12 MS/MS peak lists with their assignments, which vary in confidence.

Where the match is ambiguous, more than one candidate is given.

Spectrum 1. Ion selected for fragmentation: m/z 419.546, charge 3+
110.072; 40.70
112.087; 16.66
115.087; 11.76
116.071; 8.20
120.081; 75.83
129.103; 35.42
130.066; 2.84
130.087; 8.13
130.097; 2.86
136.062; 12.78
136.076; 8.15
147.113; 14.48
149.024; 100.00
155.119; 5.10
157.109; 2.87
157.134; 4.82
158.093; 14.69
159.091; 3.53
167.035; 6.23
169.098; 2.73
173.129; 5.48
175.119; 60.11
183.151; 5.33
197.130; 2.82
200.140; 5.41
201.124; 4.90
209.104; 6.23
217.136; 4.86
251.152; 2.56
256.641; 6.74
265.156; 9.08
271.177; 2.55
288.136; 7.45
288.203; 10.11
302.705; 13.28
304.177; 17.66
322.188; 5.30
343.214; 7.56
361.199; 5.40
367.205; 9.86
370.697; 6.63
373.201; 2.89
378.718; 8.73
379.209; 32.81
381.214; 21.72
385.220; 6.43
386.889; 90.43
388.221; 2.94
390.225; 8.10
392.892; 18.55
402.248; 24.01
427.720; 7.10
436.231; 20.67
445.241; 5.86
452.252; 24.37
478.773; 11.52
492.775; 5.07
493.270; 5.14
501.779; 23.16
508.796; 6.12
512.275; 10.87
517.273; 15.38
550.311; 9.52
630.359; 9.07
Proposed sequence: RFS(ph)RLDNLR
Est. probability: 0.99
Calculated monoisotopic mass: 1255.6187 Da; Bonds covered: 6 of 8
Fragment ions: 386.889 precursor-H3PO4 3+, 120.081 imm. F, 175.119 y1, 379.209 b6-H3PO4 2+, 402.248 y3, 501.779 y8-H3PO4 2+, 436.231 b7-H3PO4 2+, 304.177 b2, 112.087 imm. R-NH3, 517.273 y4, 158.093 y1-NH3, 288.203 y2, 265.156 b4-H3PO4 2+, 630.359 y5, 385.220 y3-NH3, 493.270 b8-H3PO4 2+ isotope, 492.775 b8-H3PO4 2+, 373.201 b3-H3PO4, 157.109 y1-H2O, 271.177 y2-NH3

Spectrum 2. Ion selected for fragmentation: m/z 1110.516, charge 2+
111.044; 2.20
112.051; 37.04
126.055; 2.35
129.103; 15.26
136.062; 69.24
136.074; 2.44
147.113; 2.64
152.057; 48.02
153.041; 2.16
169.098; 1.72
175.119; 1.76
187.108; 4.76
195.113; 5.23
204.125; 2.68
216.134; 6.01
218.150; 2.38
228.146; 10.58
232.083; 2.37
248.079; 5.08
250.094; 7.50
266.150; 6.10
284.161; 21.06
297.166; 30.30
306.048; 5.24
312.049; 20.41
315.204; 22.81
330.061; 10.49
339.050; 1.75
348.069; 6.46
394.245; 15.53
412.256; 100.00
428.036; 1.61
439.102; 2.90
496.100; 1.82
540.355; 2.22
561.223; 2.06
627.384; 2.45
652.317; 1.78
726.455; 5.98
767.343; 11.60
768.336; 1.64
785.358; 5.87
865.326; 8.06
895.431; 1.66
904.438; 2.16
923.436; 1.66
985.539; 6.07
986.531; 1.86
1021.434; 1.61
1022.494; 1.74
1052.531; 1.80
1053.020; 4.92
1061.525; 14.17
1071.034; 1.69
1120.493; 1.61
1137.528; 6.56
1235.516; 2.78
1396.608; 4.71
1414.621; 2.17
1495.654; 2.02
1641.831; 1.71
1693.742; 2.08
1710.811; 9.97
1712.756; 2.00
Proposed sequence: RAS(ph)PSGNDGVVDGSDVSKPPAK
Est. probability: 0.98
Calculated monoisotopic mass: 2219.0220 Da; Bonds covered: 13 of 21
Fragment ions: 412.256 y4, 297.166 b3-H3PO4, 315.204 y3, 394.245 y4-H2O, 129.103 y1-H2O, 1061.525 precursor-H3PO4 2+, 767.343 b8-H3PO4, 228.146 b2, 1710.811 b18-H3PO4, 865.326 b8, 1137.528 b12-H3PO4, 266.150 internal-PPA, 985.539 y10, 216.134 internal-SK, 726.455 y7, 195.113 internal-PP, 187.108 internal-VS, 1396.608 b15-H3PO4, 1235.516 b12, 147.113 y1, 627.384 y6, 218.150 y2, 540.355 y5, 904.438 b19-H3PO4 2+, 561.223 b5-H2O, 1495.654 b16-H3PO4, 986.531 y10 isotope, 652.317 b7-H3PO4, 1022.494 b11-H3PO4, 169.098 internal-PA, 1641.831 y17, 923.436 b10-H3PO4, 768.336 b8-H3PO4 isotope, 1120.493 b11, 1021.434 b10

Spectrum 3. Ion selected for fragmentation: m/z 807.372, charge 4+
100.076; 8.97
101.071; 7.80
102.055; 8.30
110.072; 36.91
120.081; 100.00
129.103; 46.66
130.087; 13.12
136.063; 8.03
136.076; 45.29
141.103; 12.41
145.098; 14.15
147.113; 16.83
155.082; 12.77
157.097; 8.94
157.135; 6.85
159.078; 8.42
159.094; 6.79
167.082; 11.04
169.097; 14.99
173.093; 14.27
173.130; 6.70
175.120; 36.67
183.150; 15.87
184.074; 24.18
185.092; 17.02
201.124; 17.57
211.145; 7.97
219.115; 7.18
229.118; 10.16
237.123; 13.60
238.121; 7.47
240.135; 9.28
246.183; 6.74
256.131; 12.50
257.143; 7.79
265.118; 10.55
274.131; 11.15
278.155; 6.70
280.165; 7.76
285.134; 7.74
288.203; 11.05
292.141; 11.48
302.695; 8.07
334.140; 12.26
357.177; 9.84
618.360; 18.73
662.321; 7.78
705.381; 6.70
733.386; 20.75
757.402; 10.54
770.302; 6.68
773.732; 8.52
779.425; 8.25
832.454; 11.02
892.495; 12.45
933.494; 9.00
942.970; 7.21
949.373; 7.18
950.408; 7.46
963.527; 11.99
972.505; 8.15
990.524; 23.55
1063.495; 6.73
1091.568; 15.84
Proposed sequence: no confident match

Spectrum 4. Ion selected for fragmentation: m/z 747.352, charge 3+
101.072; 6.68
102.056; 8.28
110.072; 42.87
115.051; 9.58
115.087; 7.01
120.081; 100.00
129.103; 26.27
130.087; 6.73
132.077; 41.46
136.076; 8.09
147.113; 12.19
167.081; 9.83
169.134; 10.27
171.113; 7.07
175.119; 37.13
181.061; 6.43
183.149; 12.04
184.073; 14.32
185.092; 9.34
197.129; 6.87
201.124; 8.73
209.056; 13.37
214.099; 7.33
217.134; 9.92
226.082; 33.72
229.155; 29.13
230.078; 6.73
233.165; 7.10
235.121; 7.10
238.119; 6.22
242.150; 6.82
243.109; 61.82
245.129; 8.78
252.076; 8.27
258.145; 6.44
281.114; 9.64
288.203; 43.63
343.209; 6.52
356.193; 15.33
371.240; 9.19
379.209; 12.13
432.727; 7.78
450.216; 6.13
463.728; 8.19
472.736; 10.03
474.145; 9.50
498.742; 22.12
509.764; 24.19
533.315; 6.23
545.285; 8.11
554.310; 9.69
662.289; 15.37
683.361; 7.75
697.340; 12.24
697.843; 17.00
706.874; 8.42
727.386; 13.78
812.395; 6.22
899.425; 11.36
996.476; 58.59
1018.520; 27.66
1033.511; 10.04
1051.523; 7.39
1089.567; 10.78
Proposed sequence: LQHPSAASTS(ph)ALPSEEHELR
Est. probability: 0.35
Could also be: LQHPS(ph)AASTSALPSEEHELR (0.30); LQHPSAAS(ph)TSALPSEEHELR (0.20); LQHPSAAST(ph)SALPSEEHELR (0.15)
The peaks do not settle the modification site.
Fragment ions (first sequence): 996.476 y8, 288.203 y2, 110.072 imm. H, 175.119 y1, 498.742 y8 2+, 379.209 b3, 899.425 y7, 1033.511 b11-H3PO4, 554.310 y4, 102.056 imm. E, 545.285 b5-H2O, 242.150 b2, 101.072 imm. Q, 812.395 y6, 450.216 y7 2+

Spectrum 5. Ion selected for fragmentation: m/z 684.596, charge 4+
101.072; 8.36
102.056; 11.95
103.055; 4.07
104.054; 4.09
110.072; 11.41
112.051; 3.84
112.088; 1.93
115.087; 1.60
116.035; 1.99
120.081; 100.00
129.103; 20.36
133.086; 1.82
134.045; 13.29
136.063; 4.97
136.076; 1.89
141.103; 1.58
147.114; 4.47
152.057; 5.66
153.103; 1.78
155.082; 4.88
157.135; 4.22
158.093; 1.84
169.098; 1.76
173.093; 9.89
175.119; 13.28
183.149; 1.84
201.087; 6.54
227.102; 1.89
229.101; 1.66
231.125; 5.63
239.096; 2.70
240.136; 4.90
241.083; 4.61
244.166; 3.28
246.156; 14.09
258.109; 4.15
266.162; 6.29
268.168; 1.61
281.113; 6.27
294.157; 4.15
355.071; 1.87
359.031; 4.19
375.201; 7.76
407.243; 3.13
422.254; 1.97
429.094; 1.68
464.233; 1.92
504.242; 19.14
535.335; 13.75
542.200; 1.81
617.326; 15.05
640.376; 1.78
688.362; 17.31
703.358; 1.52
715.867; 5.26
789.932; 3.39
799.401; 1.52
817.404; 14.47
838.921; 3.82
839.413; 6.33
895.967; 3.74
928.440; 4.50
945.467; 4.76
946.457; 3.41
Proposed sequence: unassigned

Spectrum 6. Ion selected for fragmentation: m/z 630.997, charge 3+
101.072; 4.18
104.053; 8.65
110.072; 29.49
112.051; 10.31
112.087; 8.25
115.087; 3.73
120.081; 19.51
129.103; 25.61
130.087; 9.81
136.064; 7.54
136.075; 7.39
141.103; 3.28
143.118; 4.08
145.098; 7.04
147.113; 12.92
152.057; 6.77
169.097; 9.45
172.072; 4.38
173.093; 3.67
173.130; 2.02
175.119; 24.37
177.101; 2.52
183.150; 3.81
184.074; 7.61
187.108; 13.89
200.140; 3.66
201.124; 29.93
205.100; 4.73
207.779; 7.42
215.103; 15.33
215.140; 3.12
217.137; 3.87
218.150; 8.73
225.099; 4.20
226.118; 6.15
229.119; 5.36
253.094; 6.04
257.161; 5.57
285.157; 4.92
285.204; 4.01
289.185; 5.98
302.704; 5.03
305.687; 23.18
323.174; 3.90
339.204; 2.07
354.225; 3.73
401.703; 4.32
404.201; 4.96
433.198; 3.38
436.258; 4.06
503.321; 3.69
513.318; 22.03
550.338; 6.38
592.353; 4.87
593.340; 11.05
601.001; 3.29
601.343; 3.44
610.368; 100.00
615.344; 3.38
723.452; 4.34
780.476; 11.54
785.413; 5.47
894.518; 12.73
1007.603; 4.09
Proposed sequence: unknown

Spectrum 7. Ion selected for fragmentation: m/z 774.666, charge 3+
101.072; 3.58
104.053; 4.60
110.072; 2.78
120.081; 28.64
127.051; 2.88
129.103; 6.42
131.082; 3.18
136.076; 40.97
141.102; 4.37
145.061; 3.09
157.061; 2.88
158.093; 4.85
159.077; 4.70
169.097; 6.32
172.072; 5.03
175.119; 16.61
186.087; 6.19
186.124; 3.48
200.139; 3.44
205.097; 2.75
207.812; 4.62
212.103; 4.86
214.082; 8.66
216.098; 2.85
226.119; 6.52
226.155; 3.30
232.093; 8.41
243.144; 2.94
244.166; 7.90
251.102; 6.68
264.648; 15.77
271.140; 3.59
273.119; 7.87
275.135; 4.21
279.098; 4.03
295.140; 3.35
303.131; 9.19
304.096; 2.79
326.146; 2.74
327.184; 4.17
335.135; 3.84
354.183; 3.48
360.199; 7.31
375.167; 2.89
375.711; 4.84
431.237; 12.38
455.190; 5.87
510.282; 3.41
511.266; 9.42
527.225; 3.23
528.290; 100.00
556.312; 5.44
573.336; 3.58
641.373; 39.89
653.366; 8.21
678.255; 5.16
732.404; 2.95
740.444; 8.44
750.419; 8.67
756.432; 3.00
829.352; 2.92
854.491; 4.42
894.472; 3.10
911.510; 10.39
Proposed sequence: no reliable match

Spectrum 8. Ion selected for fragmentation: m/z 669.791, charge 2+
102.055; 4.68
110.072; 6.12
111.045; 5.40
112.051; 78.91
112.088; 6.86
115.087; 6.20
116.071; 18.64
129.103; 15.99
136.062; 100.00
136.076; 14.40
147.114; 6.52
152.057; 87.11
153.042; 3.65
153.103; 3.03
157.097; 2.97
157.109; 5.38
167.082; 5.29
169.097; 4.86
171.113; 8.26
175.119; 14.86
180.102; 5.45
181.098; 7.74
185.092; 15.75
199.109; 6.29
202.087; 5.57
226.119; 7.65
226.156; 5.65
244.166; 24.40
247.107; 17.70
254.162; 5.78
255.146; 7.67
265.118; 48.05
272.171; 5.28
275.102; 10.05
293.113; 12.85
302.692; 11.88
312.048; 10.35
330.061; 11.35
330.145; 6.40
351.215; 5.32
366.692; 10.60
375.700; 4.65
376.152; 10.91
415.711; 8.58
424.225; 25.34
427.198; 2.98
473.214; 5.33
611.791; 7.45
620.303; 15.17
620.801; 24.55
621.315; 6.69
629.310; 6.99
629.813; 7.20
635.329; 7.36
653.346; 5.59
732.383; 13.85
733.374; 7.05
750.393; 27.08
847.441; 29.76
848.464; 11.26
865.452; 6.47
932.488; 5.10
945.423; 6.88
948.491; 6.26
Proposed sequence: EYTPPRPSQS(ph)P
Est. probability: 0.85
Could also be: EYTPPRPS(ph)QSP (0.10)
The peaks do not settle the modification site.
Calculated monoisotopic mass: 1337.5653 Da; Bonds covered: 3 of 10
Fragment ions (first sequence): 265.118 a2, 847.441 y8-H3PO4, 750.393 y7-H3PO4, 424.225 y8-H3PO4 2+, 620.801 precursor-H3PO4 2+, 116.071 y1, 185.092 y2-H3PO4, 136.076 imm. Y, 293.113 b2, 275.102 b2-H2O, 945.423 y8, 112.088 imm. R-NH3, 948.491 y9-H3PO4, 653.346 y6-H3PO4, 473.214 y8 2+, 351.215 internal-PPR, 102.055 a1, 375.700 y7-H3PO4 2+

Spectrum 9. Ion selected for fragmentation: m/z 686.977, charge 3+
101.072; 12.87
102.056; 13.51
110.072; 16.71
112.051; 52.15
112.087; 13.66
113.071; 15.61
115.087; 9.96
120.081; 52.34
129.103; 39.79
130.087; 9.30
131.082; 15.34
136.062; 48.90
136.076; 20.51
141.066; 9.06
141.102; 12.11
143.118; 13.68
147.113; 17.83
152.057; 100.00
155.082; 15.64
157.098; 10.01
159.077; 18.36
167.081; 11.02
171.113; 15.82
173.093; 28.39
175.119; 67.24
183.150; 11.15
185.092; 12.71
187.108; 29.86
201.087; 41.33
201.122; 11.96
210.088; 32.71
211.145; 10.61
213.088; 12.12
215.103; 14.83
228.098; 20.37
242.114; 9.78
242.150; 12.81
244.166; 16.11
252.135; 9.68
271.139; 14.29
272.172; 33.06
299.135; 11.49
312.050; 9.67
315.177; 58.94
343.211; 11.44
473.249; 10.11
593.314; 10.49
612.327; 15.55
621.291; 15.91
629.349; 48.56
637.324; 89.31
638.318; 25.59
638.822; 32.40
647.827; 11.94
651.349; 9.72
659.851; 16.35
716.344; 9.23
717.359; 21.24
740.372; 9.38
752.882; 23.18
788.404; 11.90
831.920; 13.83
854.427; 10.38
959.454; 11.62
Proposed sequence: ASS(ph)ASAADQALVYDPNSRR
Est. probability: 0.75
Could also be: AS(ph)SASAADQALVYDPNSRR (0.15); ASSAS(ph)AADQALVYDPNSRR (0.05)
The peaks do not settle the modification site.
Fragment ions (first sequence): 175.119 y1, 315.177 y5 2+, 629.349 y5, 752.882 y13 2+, 717.359 y12 2+, 136.076 imm. Y, 228.098 b3-H3PO4, 159.077 b2, 659.851 y11 2+, 612.327 y5-NH3, 131.082 a2, 831.920 y15 2+, 112.087 imm. R-NH3, 101.072 imm. Q, 788.404 y14 2+, 299.135 b4-H3PO4, 141.066 b2-H2O

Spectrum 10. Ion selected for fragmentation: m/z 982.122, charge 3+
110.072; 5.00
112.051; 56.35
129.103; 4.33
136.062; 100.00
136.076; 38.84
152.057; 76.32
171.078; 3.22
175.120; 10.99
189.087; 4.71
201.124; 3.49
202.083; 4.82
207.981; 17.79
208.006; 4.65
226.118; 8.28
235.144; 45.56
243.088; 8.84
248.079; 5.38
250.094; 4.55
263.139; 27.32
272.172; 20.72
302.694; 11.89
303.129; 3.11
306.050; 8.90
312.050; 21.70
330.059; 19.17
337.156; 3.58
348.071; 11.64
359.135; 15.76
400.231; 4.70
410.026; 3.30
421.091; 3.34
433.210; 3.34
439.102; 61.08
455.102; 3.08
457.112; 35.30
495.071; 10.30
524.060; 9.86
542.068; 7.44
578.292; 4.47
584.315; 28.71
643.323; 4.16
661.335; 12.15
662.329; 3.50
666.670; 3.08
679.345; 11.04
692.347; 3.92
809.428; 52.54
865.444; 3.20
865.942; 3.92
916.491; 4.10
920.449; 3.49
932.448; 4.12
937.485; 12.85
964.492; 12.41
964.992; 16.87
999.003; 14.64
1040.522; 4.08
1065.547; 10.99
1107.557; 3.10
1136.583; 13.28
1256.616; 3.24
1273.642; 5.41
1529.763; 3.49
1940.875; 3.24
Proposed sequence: YVTSNSPTS(ph)PTTVQQHAQQPQPSQPR
Est. probability: 0.80
Could also be: YVTSNS(ph)PTSPTTVQQHAQQPQPSQPR (0.10)
The peaks do not settle the modification site.
Fragment ions (first sequence): 809.428 y7, 235.144 a2, 136.076 imm. Y, 584.315 y5, 263.139 b2, 272.172 y2, 964.992 y17 2+ isotope, 999.003 y18-H3PO4 2+, 1136.583 y10, 937.485 y8, 964.492 y17 2+, 175.120 y1, 1065.547 y9, 1273.642 y11, 110.072 imm. H, 400.231 y3, 692.347 y12-H2O 2+, 865.942 y15 2+ isotope, 1529.763 y13, 433.210 b4-H2O, 1256.616 y11-NH3, 865.444 y15 2+, 303.129 internal-TSN

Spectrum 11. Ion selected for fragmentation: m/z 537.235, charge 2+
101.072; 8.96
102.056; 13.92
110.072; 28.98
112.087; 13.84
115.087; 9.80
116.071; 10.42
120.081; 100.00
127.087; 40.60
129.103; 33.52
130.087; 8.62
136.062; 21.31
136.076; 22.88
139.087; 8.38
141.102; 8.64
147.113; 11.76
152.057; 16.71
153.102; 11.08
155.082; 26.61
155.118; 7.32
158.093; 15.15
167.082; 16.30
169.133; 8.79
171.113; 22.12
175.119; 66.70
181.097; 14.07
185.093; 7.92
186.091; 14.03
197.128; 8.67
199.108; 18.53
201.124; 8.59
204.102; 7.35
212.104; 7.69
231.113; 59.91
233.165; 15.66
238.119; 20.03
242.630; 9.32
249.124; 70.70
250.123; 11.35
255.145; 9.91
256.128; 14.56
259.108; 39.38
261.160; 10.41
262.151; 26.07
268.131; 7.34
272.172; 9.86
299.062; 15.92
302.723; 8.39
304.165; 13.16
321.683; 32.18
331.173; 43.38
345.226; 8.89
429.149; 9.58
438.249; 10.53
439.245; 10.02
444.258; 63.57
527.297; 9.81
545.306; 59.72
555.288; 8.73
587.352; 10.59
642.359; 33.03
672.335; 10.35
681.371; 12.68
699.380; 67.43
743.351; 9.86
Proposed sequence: EFGPTLS(ph)SR
Est. probability: 0.90
Could also be: EFGPTLSS(ph)R (0.05)
The peaks do not settle the modification site.
Calculated monoisotopic mass: 1072.4590 Da; Bonds covered: 3 of 8
Fragment ions (first sequence): 120.081 imm. F, 249.124 a2, 699.380 y7-H3PO4, 175.119 y1, 444.258 y4-H3PO4, 545.306 y5-H3PO4, 331.173 y3-H3PO4, 127.087 internal-GP-CO, 259.108 b2-H2O, 642.359 y6-H3PO4, 321.683 y6-H3PO4 2+, 155.082 internal-GP, 262.151 y2, 171.113 internal-PT-CO, 238.119 internal-GPT-H2O, 199.108 internal-PT, 158.093 y1-NH3, 256.128 internal-GPT, 181.097 internal-PT-H2O, 102.056 a1, 112.087 imm. R-NH3, 250.123 a2 isotope, 429.149 y3

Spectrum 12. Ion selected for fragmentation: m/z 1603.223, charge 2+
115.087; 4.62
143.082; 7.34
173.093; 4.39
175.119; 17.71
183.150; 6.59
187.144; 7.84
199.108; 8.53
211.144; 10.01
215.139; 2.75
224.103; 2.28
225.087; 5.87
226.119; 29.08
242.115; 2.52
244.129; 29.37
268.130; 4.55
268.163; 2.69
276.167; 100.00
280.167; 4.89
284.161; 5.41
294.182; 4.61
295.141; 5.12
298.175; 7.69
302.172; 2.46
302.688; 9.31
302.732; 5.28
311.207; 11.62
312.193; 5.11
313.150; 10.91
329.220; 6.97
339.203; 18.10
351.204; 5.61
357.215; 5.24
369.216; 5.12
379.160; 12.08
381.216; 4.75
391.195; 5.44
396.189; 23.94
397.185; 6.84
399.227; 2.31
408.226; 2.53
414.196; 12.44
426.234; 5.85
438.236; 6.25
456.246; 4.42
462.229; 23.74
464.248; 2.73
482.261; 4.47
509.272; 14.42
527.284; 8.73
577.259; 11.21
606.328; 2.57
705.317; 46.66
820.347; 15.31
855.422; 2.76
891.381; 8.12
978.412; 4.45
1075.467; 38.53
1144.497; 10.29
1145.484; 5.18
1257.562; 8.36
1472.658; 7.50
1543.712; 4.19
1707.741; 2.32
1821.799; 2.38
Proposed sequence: unknown

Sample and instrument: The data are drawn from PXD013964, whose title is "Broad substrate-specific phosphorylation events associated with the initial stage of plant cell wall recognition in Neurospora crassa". The sample under study is from Neurospora crassa. Acquisition instrument: Q Exactive.